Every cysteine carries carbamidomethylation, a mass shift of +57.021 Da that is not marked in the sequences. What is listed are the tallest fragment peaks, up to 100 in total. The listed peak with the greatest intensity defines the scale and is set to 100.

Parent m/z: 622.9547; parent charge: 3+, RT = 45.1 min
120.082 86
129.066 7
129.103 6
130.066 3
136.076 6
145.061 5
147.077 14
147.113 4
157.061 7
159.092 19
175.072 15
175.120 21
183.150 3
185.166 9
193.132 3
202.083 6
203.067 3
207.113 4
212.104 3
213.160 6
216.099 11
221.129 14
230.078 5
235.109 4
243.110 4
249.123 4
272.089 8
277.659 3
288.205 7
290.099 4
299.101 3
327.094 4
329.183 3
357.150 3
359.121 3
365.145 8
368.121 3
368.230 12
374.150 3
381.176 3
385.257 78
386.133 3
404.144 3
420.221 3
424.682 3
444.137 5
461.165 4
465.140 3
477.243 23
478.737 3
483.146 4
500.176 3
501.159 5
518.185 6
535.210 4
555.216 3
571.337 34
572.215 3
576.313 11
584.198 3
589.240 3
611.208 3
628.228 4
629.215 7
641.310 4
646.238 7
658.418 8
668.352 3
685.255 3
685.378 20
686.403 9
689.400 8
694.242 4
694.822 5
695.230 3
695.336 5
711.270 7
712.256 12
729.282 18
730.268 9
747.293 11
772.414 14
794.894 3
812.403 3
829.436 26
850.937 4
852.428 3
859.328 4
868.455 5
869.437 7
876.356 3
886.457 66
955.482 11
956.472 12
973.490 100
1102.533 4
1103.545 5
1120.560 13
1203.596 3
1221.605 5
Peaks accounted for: {"120.082": "imm(F)", "145.061": "int. SG", "147.077": "a2", "157.061": "b2-H2O", "159.092": "imm(W)", "175.072": "b2", "175.120": "y1", "193.132": "y3++", "202.083": "int. SN", "203.067": "int. SD", "207.113": "int. FS-CO", "221.129": "int. TF-CO", "230.078": "int. DN", "235.109": "int. FS", "243.110": "int. GGQ", "249.123": "int. TF", "272.089": "b3-H2O", "277.659": "y4-NH3++", "288.205": "y2", "290.099": "b3", "368.230": "y3-NH3", "385.257": "y3", "386.133": "b4-H2O", "404.144": "b4", "444.137": "b5-NH3", "461.165": "b5", "478.737": "y9-NH3++", "500.176": "b6-H2O", "501.159": "b6-NH3", "518.185": "b6", "571.337": "y4", "629.215": "b7-NH3", "668.352": "y5-NH3", "685.378": "y5", "695.336": "y13-NH3++", "729.282": "b8-H2O", "730.268": "b8-NH3", "747.293": "b8", "772.414": "y6", "812.403": "y7-NH3", "829.436": "y7", "868.455": "y8-H2O", "869.437": "y8-NH3", "876.356": "b9-H2O", "886.457": "y8", "955.482": "y9-H2O", "973.490": "y9", "1120.560": "y10", "1203.596": "y11-H2O", "1221.605": "y11"}
Candidate: SSDNGGQTFSGGSNWPLR, 99%
Modified residues: none
Molecular formula: C78H115N25O29
Precursor mass error: +7.0 ppm
Matched intensity: 73%
Source protein: Arylsulfatase I (ARSI, Q5FYB1)
Precursor neutral mass: 1865.842 Da
Order taken from the database: none

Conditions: The sample under study is from Homo sapiens. Precursor fragmentation: HCD.